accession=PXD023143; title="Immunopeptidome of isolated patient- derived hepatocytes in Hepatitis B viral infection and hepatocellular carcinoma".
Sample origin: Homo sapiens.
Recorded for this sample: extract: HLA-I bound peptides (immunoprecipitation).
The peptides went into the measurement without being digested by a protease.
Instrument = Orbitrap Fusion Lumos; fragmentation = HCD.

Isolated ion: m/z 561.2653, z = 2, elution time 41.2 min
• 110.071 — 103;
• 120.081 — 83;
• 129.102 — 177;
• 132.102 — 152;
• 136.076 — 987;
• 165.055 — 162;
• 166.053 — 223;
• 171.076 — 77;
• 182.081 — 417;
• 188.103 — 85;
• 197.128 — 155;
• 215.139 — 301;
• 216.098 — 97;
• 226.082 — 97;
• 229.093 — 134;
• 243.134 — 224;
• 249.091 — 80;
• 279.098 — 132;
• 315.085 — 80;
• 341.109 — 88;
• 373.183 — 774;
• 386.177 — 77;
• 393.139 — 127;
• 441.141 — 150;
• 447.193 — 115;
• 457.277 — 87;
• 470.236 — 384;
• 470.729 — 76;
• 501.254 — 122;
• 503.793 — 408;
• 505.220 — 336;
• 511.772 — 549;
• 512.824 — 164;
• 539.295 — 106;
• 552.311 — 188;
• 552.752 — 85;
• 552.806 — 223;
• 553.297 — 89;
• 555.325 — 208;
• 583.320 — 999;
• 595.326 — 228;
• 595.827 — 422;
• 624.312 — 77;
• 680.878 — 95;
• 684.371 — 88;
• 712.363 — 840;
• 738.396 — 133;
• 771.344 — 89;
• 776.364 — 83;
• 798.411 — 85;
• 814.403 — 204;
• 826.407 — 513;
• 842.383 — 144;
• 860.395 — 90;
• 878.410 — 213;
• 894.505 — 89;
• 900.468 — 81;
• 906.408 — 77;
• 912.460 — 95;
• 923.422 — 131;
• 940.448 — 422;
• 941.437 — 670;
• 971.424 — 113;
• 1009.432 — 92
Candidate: RTDPLENNY - 0.99
Mods: none
Elemental formula: C47H72N14O18
Calculated monoisotopic mass: 1120.5149 Da
Precursor error: +1.0 ppm
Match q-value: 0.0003
From protein: RNA-binding protein 26 (RBM26, Q5T8P6)
Position in protein: 224-232
Protein's organism: Homo sapiens
Observed mass: 1120.516 Da
Assigned peaks: 182.081 (y_1+), 373.183 (b_3+), 470.236 (b_4+), 583.320 (b_5+), 712.363 (b_6+), 826.407 (b_7+), 940.448 (b_8+), 470.729 (b_8++), 279.098 (y_2-NH3+), 393.139 (y_3-NH3+), 923.422 (b_8-NH3+), 555.325 (a_5+), 684.371 (a_6+), 798.411 (a_7+), 912.460 (a_8+), 552.752 (parent-NH3++), 215.139 (int(LE-CO)), 229.093 (int(NN)), 243.134 (int(LE)), 136.076 (immonium Y)